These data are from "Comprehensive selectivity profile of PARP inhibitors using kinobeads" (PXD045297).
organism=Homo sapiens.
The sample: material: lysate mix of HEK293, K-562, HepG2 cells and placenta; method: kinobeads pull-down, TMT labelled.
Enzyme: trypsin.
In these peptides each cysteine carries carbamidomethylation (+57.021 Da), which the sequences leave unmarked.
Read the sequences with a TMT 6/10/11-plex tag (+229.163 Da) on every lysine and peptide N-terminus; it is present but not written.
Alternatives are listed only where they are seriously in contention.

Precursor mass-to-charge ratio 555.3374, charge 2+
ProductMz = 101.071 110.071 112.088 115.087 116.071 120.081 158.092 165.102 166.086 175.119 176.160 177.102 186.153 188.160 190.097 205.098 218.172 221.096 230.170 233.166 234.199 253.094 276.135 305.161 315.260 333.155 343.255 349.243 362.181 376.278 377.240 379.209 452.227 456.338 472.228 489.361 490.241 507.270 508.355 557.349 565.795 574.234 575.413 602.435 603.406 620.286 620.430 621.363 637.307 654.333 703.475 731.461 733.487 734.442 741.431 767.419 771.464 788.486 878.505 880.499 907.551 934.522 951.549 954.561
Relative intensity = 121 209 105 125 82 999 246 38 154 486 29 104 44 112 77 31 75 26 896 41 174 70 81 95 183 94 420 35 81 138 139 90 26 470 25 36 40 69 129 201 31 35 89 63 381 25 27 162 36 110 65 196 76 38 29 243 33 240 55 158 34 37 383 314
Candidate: LLFQGFR
Confidence: firm
Molecular formula: C51[13C]4H85N12[15N]O11
Calculated mass: 1108.6596 Da
Precursor mass error: +0.6 ppm
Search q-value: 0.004
Precursor neutral mass: 1108.660 Da
Order not shown by the fragments: none
Assignments: 101.071 [Imm-Q], 112.088 [Imm-R-NH3], 120.081 [Imm-F], 158.092 [y1-NH3], 175.119 [y1], 177.102 [int. GF-CO], 205.098 [int. GF], 230.170 [tag ion], 276.135 [int. FQ], 305.161 [y2-NH3], 315.260 [a1], 333.155 [int. FQG], 343.255 [b1], 362.181 [y3-NH3], 379.209 [y3], 456.338 [b2], 490.241 [y4-NH3], 507.270 [y4], 575.413 [a3], 603.406 [b3], 637.307 [y5-NH3], 654.333 [y5], 731.461 [b4], 767.419 [y6], 771.464 [b5-NH3], 788.486 [b5]